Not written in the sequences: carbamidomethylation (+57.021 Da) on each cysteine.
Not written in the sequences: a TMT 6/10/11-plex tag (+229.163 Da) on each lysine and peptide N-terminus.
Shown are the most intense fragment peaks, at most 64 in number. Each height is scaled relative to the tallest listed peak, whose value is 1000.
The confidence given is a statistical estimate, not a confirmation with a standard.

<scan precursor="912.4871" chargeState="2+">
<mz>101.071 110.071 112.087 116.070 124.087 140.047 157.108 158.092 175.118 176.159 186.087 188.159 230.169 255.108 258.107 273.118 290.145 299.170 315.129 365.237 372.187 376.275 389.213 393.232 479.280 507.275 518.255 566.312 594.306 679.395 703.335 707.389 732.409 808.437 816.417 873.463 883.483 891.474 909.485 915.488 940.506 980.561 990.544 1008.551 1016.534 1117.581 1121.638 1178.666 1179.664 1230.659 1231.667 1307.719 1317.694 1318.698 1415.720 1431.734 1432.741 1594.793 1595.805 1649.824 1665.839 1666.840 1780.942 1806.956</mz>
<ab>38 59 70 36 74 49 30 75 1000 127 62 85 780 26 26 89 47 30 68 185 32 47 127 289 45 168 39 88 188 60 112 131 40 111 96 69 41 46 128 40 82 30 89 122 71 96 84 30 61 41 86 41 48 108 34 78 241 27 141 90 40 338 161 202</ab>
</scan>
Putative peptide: YNSLTTVLGQEVDR
Confidence: almost certain
Modified residues: only the fixed ones
Calculated monoisotopic mass: 1822.9628 Da
Mass error: -1.7 ppm
Share of listed intensity explained: 68%
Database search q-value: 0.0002
Source protein: AAA+ ATPase domain-containing protein (NEMVEDRAFT_v1g175144, A7SWW2)
Neutral mass: 1822.960 Da
Stretches of unproven order: none
Labelled peaks:
imm. Q	101.071
imm. R-NH3	112.087
y1-H2O	157.108
y1-NH3	158.092
y1	175.118
int. GQ	186.087
intact tag	230.169
int. QE	258.107
y2-NH3	273.118
y2	290.145
int. LGQ	299.170
int. GQE	315.129
a1	365.237
y3-NH3	372.187
y3	389.213
b1	393.232
a2	479.280
b2	507.275
y4	518.255
a3	566.312
b3	594.306
a4	679.395
y6	703.335
b4	707.389
b5	808.437
y7	816.417
b6-H2O	891.474
b6	909.485
y8	915.488
a7	980.561
b7-H2O	990.544
b7	1008.551
y9	1016.534
y10	1117.581
b8	1121.638
b9	1178.666
y11	1230.659
y12	1317.694
y13	1431.734

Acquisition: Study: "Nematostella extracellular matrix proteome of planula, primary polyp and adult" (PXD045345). The sample comes from Nematostella vectensis. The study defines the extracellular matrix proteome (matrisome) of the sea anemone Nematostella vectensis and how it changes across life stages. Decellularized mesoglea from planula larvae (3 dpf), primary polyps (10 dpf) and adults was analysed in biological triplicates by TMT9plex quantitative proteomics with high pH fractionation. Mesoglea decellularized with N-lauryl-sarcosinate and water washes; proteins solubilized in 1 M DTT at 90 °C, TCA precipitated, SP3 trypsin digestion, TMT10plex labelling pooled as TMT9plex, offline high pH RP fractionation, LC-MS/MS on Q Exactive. The sample: material: decellularized mesoglea (extracellular matrix). Digestion of the proteins employed trypsin. MS used: Q Exactive.